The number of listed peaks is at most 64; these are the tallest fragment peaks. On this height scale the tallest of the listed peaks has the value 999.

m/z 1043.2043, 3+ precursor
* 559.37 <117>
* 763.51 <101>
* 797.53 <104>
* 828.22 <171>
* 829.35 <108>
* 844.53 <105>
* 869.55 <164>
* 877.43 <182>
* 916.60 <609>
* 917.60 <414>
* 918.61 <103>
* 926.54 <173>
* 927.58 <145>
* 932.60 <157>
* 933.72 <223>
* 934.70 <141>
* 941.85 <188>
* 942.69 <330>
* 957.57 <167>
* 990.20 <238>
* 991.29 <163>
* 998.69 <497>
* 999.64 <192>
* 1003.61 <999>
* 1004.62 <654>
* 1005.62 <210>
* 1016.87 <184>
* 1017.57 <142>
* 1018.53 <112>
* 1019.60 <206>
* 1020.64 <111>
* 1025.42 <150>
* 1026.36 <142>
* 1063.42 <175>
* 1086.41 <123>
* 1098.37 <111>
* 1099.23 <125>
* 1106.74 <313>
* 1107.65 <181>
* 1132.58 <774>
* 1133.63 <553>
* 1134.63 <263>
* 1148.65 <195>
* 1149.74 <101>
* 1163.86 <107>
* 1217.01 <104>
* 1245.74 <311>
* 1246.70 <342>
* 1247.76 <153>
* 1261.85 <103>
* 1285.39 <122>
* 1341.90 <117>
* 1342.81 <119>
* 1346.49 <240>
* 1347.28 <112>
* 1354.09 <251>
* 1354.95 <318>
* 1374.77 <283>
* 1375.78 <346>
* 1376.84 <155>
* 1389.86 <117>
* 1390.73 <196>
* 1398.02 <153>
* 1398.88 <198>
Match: GYLSP(+15.99)YFINKPETGAVELESPFILLADK
Match probability: 0.35
Ions assigned: 559.37: y5, 828.22: b15²⁺, 844.53: b7, 877.43: b16²⁺, 916.60: y8, 917.60: y8 iso1, 957.57: b8, 998.69: b18²⁺, 1003.61: y9, 1004.62: y9 iso1, 1086.41: y20²⁺, 1106.74: b20²⁺, 1132.58: y10, 1133.63: y10 iso1, 1245.74: y11, 1285.39: b23²⁺, 1341.90: b24²⁺, 1374.77: y12

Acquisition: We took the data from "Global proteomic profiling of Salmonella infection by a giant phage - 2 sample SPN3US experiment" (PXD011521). Cells pelleted and boiled in SDS buffer; SDS-PAGE with six gel slices per lane; TCEP reduction, iodoacetamide alkylation, trypsin digestion; label-free HPLC-ESI-MS/MS on an LTQ Orbitrap Velos Pro. Cleaved with trypsin. What were the spectra measured on? LTQ Orbitrap Velos. Expect fragment mass errors of up to 0.5 m/z.